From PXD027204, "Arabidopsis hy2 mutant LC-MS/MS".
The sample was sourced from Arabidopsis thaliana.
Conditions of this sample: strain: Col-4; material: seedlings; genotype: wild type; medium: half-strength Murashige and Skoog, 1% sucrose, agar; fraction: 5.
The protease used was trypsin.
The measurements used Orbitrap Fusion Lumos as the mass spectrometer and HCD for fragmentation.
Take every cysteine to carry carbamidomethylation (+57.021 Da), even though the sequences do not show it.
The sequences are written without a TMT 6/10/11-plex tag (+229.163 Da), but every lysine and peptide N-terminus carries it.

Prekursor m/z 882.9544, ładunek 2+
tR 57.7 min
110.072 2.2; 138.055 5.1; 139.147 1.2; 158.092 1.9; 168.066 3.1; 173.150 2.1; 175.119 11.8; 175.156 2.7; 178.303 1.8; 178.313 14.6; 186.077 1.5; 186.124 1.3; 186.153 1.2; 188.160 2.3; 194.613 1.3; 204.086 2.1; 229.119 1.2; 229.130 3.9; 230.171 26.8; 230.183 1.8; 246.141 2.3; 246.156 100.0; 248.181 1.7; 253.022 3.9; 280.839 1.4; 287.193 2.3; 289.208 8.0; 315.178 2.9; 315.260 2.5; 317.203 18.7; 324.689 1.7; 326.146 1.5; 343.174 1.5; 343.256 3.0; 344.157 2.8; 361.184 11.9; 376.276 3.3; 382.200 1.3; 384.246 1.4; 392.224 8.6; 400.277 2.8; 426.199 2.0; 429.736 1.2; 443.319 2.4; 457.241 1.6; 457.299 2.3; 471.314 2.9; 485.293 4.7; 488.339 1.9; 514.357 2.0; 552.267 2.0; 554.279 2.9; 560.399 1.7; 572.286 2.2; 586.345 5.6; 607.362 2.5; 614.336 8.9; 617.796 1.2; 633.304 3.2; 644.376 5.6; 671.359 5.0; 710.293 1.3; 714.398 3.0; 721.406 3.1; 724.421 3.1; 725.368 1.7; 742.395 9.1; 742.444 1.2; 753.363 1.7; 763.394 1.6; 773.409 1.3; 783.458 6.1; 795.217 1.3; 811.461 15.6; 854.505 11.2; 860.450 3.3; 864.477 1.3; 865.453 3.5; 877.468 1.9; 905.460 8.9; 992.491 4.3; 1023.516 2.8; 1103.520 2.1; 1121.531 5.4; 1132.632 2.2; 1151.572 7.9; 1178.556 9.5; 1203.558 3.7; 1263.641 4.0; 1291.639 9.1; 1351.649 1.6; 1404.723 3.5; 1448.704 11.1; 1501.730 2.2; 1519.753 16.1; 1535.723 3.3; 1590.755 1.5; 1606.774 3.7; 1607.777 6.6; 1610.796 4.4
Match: SPAEGAYSEGLLN[+0.9840]AR 99%
Modifications: deamidation on N13 | Molecular formula: C73[13C]4H122N19[15N]O27 | Calculated monoisotopic mass: 1763.8893 Da | Precursor error: +2.8 ppm | Share of listed intensity explained: 64% | Bond coverage: 14 of 14 | Precursor neutral mass: 1763.894 Da
What each peak is: y1-NH3+ (158.092), y1+ (175.119), internal LN[+0.9840] (229.119), y2-NH3+ (229.130), cleaved tag (230.171), y2+ (246.156), a1+ (289.208), b1+ (317.203), y3-H2O+ (343.174), y3-NH3+ (344.157), y3+ (361.184), internal PAEGA (426.199), y4-NH3+ (457.241), a3+ (457.299), b3+ (485.293), a4+ (586.345), b4+ (614.336), y6+ (644.376), b5+ (671.359), a6+ (714.398), b6+ (742.395), y7+ (773.409), y8+ (860.450), a7+ (877.468), b7+ (905.460), b8+ (992.491), y9+ (1023.516), b9-H2O+ (1103.520), b9+ (1121.531), y11+ (1151.572), b10+ (1178.556), a11+ (1263.641), b11+ (1291.639), y13+ (1351.649), b12+ (1404.723), y14+ (1448.704), b13-H2O+ (1501.730), b13+ (1519.753)